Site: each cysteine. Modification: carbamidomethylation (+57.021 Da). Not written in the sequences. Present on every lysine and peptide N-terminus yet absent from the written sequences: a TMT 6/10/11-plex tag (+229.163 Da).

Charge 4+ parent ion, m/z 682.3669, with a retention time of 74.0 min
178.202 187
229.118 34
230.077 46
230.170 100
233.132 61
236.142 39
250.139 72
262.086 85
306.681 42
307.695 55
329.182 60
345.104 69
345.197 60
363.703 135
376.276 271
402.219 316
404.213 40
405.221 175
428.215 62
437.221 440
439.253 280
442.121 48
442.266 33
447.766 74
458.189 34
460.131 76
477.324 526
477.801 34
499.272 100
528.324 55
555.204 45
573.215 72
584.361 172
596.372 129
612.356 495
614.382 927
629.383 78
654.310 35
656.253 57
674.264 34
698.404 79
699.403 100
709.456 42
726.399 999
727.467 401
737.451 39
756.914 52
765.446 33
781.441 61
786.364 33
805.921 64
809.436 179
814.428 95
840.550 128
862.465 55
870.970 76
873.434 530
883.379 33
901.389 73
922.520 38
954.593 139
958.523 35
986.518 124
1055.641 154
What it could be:
1. DGPLNM[+15.9949]ILDDGGDLTNLIHTK, probability 99%
Error: +0.8 ppm
Explained intensity: 74%
Stretches of unproven order: G11-L14
Fragment annotation:
178.202 187 n/a
229.118 34 int. LD
230.077 46 int. DGG
230.170 100 tag ion
233.132 61 n/a
236.142 39 n/a
250.139 72 n/a
262.086 85 int. NM[+15.9949]
306.681 42 n/a
307.695 55 y3++
329.182 60 int. LTN
345.104 69 int. DDGG
345.197 60 b1
363.703 135 n/a
376.276 271 y1
402.219 316 b2
404.213 40 n/a
405.221 175 n/a
428.215 62 n/a
437.221 440 n/a
439.253 280 n/a
442.121 48 n/a
442.266 33 int. LTNL
447.766 74 n/a
458.189 34 n/a
460.131 76 n/a
477.324 526 y2
477.801 34 y6++
499.272 100 b3
528.324 55 y7++
555.204 45 n/a
573.215 72 n/a
584.361 172 a4
596.372 129 y3-H2O
612.356 495 b4
614.382 927 y3
629.383 78 n/a
654.310 35 n/a
656.253 57 n/a
674.264 34 n/a
698.404 79 a5
699.403 100 y11++
709.456 42 y4-H2O
726.399 999 b5
727.467 401 y4
737.451 39 n/a
756.914 52 y12++
765.446 33 n/a
781.441 61 n/a
786.364 33 n/a
805.921 64 y13-NH3++
809.436 179 b6-CH4SO
814.428 95 y13++
840.550 128 y5
862.465 55 n/a
870.970 76 y14++
873.434 530 b6
883.379 33 n/a
901.389 73 n/a
922.520 38 b7-CH4SO
954.593 139 y6
958.523 35 a7
986.518 124 b7
1055.641 154 y7

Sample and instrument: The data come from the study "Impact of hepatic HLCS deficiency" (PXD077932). Biological source: Mus musculus. Conditions of this sample: run type: fraction series; material: liver; genotype: Hlcs floxed; time: 24 h fasted; tmt mix: eGFP-injected control and iCre-injected Hlcs liver knockout; fraction: 4. The protease here was trypsin. MS/MS on Orbitrap Fusion Lumos, fragmentation by HCD.